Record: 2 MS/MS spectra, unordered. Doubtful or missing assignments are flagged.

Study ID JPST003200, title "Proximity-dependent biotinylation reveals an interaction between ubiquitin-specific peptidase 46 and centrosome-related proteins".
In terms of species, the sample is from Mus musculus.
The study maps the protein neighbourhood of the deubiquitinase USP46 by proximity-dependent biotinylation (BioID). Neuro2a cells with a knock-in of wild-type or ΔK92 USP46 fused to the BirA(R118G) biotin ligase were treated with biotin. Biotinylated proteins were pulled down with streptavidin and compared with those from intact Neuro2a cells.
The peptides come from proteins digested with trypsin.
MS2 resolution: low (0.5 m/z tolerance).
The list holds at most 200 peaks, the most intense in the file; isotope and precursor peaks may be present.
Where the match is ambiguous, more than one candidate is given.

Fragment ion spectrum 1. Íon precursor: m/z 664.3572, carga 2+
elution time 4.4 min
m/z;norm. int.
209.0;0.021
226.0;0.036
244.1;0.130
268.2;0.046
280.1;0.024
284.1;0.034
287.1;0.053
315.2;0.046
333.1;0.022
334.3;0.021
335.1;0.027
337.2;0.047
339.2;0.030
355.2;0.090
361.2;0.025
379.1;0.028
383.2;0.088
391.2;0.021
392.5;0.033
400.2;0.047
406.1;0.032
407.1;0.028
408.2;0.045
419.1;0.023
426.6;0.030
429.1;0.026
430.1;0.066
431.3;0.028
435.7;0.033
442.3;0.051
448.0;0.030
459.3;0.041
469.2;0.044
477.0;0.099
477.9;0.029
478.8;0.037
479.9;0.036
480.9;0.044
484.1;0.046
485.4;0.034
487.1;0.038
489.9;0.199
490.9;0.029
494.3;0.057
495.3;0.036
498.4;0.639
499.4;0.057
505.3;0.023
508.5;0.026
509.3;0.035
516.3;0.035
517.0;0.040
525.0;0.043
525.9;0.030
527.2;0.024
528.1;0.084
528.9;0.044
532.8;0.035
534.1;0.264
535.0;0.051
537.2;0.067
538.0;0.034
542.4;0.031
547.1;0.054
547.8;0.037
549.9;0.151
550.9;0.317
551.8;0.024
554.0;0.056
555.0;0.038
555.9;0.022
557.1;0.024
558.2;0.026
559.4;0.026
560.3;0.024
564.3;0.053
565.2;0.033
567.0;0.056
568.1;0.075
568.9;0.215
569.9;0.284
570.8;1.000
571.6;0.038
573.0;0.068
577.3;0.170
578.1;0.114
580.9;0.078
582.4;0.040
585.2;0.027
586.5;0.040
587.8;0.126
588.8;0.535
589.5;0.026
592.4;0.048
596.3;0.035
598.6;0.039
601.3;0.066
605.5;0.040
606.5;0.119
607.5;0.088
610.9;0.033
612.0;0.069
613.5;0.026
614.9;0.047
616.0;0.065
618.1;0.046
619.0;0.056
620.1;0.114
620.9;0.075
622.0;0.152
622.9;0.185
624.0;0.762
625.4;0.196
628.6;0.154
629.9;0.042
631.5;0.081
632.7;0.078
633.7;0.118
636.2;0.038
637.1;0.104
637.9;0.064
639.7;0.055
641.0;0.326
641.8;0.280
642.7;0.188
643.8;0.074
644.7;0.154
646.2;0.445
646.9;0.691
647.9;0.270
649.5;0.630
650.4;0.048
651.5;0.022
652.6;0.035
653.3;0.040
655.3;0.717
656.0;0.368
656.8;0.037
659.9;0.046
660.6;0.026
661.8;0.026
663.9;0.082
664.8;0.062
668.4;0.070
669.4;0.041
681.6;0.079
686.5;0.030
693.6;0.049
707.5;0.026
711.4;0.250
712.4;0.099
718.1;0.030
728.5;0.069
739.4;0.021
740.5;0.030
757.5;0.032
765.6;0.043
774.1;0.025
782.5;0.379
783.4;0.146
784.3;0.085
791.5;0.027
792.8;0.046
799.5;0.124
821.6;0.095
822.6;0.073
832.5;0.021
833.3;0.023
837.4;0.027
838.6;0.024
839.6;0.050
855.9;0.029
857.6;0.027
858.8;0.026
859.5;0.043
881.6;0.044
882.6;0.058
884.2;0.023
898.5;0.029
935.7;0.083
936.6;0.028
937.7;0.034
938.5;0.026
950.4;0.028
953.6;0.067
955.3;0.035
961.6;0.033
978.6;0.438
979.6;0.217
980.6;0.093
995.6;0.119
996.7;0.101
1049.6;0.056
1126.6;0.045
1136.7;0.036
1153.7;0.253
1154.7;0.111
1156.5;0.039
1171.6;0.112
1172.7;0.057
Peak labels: {"244.1": "b3-H2O", "315.2": "b4-H2O", "333.1": "b4", "498.4": "y9^2+", "534.1": "y10^2+", "577.3": "y11^2+ or b12^2+", "655.3": "parent-H2O^2+", "711.4": "y6-NH3", "712.4": "y6-NH3 M+1", "728.5": "y6", "799.5": "y7", "995.6": "y9", "1153.7": "y11 or b12"}
Peptide candidates:
1. SSSAPVASPNVRR (99%)
Mass error: -0.4 ppm
Intensity explained: 15%
Backbone bonds with an ion: 4 of 12
Neutral mass: 1326.700 Da

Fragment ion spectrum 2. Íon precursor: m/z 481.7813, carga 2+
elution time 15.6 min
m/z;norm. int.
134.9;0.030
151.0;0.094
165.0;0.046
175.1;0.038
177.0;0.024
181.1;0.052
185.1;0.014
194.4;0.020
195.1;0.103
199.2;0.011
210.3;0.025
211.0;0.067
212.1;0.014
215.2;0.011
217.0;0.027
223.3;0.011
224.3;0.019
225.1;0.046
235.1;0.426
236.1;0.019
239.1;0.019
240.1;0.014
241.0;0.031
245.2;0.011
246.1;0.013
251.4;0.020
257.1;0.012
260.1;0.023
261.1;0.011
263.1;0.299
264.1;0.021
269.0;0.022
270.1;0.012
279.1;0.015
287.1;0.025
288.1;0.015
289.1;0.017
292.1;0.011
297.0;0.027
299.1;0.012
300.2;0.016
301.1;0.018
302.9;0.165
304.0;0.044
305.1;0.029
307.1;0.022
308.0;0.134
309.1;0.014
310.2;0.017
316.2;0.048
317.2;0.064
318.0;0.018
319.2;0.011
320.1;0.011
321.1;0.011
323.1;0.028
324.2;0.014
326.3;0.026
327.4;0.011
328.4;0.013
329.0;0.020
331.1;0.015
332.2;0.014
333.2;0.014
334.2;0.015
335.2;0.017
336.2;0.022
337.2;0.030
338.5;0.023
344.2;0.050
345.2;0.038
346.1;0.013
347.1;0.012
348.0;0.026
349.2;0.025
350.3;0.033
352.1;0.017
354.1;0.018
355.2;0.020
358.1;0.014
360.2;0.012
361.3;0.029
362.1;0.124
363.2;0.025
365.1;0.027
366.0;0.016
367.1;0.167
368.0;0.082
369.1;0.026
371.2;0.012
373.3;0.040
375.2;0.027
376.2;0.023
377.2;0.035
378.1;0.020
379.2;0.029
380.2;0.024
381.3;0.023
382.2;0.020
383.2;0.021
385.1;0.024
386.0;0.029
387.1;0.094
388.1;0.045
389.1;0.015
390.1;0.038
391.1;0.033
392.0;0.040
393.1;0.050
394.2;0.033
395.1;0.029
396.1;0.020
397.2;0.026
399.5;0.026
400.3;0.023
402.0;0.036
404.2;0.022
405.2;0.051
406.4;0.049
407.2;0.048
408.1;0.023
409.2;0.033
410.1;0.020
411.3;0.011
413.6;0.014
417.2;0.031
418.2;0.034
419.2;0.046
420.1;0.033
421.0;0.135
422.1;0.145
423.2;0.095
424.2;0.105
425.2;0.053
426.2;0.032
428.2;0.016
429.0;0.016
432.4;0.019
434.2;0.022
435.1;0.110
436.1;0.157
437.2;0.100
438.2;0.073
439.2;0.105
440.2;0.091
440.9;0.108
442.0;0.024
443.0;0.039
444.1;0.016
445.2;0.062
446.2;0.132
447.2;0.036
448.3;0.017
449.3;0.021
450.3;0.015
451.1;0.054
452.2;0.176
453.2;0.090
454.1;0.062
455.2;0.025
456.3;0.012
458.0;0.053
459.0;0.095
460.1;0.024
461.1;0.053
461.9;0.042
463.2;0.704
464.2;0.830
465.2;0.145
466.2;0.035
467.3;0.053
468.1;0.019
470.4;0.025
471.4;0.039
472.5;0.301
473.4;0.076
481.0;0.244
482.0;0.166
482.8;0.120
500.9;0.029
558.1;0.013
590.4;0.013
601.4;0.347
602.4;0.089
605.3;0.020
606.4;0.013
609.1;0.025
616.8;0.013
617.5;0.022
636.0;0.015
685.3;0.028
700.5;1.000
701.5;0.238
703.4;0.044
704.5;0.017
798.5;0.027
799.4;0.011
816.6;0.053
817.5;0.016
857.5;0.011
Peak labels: {"235.1": "a2", "260.1": "y2", "263.1": "b2", "344.2": "b3-H2O", "362.1": "b3", "363.2": "b3 M+1", "373.3": "y3", "424.2": "y7^2+", "472.5": "parent-H2O^2+", "601.4": "y5", "602.4": "y5 M+1", "700.5": "y6", "701.5": "y6 M+1", "703.4": "b6", "704.5": "b6 M+1"}
Peptide candidates:
1. DFVDLIIK (80%)
Neutral mass: 961.548 Da